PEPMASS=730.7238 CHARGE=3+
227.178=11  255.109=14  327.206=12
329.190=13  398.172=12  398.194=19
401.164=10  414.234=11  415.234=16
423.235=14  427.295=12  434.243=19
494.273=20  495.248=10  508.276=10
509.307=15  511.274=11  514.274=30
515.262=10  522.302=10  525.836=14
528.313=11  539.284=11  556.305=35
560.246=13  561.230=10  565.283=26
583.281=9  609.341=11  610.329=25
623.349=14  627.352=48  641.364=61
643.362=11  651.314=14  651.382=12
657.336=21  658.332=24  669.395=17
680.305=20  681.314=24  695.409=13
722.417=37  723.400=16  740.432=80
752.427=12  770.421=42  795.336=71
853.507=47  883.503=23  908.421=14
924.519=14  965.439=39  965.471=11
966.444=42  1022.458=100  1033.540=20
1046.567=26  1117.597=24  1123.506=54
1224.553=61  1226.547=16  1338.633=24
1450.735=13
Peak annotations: 434.243 is y(3) | 565.283 is y(4) | 680.305 is y(5) | 795.336 is y(6) | 398.172 is y(6)^2+ | 908.421 is y(7) | 965.439 is y(8) | 1022.458 is y(9) | 1123.506 is y(10) | 1224.553 is y(11) | 1450.735 is y(13) | 227.178 is b(2) | 641.364 is b(7) | 740.432 is b(8) | 853.507 is b(9) | 509.307 is b(6)-H2O | 623.349 is b(7)-H2O | 722.417 is b(8)-H2O | 723.400 is b(8)-NH3 | 401.164 is internal GIDD | 966.444 is y(8) isotope
ID: ILATGANVILTTGGIDDMC[Propionamide]LK - almost certain
Molecular formula: C94H164N24O31S2 | Precursor mass error: +2.7 ppm | Bonds covered: 13 of 20 | From protein: T-complex protein 1 subunit alpha (TCP1, P17987) | Precursor neutral mass: 2189.150 Da | Residues whose order the peaks leave open: A3-N7, C19-K21

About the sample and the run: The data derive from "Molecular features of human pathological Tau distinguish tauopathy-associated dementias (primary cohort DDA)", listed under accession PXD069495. The sample was obtained from Homo sapiens. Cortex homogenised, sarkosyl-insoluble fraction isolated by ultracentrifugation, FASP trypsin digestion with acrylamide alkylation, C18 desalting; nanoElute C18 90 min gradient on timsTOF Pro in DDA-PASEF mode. Recorded for this sample: material: cerebral cortex; clinical group: chronic traumatic encephalopathy; extract: sarkosyl-insoluble fraction. Digested with trypsin. Instrument: timsTOF Pro.